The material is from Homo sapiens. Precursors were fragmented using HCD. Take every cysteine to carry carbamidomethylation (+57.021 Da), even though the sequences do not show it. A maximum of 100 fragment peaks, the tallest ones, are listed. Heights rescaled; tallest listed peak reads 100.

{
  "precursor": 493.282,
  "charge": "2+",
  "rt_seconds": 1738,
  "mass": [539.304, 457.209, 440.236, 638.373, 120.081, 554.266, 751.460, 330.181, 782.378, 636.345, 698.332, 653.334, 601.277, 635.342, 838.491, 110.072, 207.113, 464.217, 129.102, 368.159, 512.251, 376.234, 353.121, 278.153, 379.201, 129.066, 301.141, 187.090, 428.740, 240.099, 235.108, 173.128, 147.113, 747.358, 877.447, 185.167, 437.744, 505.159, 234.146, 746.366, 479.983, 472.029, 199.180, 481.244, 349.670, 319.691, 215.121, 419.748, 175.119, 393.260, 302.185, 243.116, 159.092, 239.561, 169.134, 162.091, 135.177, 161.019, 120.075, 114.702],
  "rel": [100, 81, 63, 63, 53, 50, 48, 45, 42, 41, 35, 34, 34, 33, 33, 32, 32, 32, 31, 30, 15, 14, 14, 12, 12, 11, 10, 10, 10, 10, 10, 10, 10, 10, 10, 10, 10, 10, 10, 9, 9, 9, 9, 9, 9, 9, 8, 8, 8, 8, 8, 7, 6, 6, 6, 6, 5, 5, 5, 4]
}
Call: FSLVVHQR, 0.99
Mods: none
Calculated monoisotopic mass: 984.5505 Da
Share of listed intensity explained: 41%
Organism: Homo sapiens
Order not shown by the fragments: H6-Q7
Marked peaks:
110.07	imm(H)
120.08	imm(F)
175.12	y1
207.11	a2
235.11	b2
319.69	y5²⁺
330.18	b3-H2O
376.23	y6²⁺
419.75	y7²⁺
440.24	y3
539.30	y4
638.37	y5
751.46	y6
838.49	y7